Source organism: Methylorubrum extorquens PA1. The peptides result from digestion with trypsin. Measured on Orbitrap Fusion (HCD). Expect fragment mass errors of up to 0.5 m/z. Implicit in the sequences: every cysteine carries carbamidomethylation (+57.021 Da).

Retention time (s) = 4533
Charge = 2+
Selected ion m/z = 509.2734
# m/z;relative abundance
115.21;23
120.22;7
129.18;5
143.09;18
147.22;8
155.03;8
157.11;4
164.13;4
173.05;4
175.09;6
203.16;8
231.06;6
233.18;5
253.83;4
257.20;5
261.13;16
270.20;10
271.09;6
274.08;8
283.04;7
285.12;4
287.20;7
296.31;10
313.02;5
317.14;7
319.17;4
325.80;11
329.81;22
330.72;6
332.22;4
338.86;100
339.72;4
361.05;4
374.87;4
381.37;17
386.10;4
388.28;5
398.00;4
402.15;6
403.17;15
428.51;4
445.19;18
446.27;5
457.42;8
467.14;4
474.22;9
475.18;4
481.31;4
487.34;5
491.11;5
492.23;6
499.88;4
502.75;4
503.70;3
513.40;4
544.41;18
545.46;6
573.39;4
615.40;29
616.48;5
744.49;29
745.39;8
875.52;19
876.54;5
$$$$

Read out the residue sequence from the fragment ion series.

Charge 2+ and m/z 509.2734 put the neutral mass of the precursor at 1016.532 Da.

y ions, from the C-terminus, starting at water plus a proton (19.018):
y1 147.22: +128.20 = K/Q
y3 317.14: +169.92 = perhaps A + V, or G + L/I (order unknown)
y4 388.28: +71.14 = A
y5 445.19: +56.91 = G
y6 544.41: +99.22 = V
y7 615.40: +70.99 = A
y8 744.49: +129.09 = E
y9 875.52: +131.03 = M
From the last y ion to the whole peptide (MH+): 142.02 = a gap consistent with A + A

From the N-terminus, the b series, with one proton (1.007) as its origin:
b 143.09: +142.08 = a gap consistent with A + A
b 274.08: +130.99 = M
b 403.17: +129.09 = E
b 474.22: +71.05 = A
b 573.39: +99.17 = V

From these steps alone: {142.08}MEAVGA{169.92}(K/Q).

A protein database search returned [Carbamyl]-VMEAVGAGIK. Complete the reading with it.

[Carbamyl]-V weighs 142.074, for the gap of 142.08.
GI weighs 170.106, for the gap of 169.92.
Calculated mass 1016.532 Da; observed 1016.532 Da.

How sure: 85%
What each peak is: 115.21 a1 | 129.18 y1-H2O | 143.09 b1 | 147.22 y1 | 274.08 b2 | 317.14 y3 | 388.28 y4 | 403.17 b3 | 445.19 y5 | 474.22 b4 | 475.18 b4 iso1 | 544.41 y6 | 545.46 y6 iso1 | 573.39 b5 | 615.40 y7 | 616.48 y7 iso1 | 744.49 y8 | 745.39 y8 iso1 | 875.52 y9 | 876.54 y9 iso1